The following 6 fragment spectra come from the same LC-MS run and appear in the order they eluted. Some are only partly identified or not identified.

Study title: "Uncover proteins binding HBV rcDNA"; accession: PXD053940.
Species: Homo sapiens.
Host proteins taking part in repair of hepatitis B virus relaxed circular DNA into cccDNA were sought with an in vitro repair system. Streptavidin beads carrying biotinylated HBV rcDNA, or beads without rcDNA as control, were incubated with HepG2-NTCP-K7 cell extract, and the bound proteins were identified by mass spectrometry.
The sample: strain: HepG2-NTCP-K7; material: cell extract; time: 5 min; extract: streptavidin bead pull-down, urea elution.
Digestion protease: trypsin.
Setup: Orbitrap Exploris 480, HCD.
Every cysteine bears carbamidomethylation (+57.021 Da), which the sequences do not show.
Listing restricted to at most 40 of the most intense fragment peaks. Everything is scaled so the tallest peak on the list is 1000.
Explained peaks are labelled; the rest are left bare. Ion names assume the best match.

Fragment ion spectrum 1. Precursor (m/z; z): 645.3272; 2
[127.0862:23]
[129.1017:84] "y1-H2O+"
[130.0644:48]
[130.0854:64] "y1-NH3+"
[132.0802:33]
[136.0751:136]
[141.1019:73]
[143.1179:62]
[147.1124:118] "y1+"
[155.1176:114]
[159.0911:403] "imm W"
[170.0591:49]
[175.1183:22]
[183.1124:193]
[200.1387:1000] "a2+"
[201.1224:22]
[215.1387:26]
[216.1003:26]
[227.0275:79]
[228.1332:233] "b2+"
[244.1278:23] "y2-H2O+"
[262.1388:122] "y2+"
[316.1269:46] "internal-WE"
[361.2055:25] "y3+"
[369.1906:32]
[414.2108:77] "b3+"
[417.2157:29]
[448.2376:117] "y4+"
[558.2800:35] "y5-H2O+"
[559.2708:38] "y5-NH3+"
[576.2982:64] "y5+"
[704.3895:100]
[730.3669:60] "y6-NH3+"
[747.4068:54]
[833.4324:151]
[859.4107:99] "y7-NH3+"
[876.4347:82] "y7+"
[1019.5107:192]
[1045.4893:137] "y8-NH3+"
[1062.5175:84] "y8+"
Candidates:
  NLWEK[Carbamyl]QSVDK	0.90

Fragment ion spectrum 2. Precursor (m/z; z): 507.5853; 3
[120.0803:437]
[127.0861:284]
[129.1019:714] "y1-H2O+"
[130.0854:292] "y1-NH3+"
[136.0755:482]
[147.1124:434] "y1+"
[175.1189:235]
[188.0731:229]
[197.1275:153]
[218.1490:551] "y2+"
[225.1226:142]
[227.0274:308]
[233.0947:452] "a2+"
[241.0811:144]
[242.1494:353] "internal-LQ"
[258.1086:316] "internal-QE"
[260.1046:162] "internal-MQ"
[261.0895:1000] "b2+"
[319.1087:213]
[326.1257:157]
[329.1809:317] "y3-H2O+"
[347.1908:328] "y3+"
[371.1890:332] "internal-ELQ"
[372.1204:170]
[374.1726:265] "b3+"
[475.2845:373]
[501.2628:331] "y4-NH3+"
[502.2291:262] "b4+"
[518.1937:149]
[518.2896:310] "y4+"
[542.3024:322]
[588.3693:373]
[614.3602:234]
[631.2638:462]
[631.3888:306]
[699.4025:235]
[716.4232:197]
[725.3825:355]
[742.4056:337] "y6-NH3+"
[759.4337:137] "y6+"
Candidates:
  MELQEMQLK[Carbamyl]EAK	0.45
  MEIQEMQLK[Carbamyl]EAK	0.45

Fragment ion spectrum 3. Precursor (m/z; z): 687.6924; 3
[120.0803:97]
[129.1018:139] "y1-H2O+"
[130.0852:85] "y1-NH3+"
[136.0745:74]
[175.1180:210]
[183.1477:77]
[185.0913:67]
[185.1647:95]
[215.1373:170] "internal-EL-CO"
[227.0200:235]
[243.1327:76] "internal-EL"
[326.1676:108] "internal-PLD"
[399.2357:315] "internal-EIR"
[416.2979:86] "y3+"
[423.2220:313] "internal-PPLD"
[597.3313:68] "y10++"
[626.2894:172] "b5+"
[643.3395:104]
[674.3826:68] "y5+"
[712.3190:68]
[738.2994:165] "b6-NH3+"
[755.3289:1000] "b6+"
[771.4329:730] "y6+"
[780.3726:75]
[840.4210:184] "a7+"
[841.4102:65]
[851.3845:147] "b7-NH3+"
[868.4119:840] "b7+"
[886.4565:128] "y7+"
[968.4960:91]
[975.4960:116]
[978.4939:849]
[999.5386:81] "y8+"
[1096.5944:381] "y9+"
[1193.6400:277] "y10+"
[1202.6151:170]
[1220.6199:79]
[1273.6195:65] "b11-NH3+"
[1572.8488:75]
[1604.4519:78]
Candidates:
  [Carbamyl]-RAPEEELPPLDPEEIRK	0.80
  something unlisted	0.20

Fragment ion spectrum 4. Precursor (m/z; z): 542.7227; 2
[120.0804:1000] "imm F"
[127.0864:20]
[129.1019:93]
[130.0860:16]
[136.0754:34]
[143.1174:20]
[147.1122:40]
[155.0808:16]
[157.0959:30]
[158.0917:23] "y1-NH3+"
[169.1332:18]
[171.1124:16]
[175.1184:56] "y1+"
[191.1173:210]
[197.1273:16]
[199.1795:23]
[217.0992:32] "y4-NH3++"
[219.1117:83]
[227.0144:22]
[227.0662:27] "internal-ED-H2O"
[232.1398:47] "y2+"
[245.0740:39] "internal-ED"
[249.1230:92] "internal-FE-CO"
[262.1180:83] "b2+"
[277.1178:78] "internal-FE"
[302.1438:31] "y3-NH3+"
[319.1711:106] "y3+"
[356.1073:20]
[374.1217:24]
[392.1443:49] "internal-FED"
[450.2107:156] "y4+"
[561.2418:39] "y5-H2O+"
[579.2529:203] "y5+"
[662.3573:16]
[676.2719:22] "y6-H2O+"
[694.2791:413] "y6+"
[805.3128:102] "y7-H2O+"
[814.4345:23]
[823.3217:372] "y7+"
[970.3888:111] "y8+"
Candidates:
  [Carbamyl]-AFEDEMSGR	0.85
  something unlisted	0.15

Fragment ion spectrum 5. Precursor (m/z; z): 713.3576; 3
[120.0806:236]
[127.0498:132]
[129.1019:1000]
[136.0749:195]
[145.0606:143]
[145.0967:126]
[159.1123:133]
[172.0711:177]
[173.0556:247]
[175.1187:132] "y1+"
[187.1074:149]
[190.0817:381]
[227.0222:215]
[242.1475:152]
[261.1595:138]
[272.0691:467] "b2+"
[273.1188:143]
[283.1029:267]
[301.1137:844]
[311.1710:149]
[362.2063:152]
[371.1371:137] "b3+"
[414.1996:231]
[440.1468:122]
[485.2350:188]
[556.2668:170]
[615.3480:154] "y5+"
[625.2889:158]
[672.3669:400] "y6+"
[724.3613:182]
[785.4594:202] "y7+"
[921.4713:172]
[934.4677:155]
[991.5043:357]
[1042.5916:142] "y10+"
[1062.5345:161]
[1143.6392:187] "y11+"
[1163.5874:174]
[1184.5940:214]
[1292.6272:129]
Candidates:
  CQ[Ammonia-loss]VSASELHTSGILGPETLR	0.40
  something unlisted	0.60

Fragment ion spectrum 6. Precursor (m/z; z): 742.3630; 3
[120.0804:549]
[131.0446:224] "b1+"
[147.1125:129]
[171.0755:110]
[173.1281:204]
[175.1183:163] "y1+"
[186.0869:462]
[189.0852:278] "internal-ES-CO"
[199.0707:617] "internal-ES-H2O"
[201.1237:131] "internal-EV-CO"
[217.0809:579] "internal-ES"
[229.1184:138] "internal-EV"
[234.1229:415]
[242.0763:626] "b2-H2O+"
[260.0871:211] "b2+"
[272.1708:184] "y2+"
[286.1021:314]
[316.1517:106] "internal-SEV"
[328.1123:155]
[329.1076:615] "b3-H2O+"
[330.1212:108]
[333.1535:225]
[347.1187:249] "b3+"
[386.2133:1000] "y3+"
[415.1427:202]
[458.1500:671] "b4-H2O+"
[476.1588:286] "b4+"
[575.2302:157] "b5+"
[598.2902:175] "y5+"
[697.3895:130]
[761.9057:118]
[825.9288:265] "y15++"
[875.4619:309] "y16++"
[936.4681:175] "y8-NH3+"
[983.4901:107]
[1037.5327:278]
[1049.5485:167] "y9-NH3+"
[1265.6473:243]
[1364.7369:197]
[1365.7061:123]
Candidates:
  [Carbamyl]-SESEVEEAAAIIAQRPDNPR	0.40
  something unlisted	0.60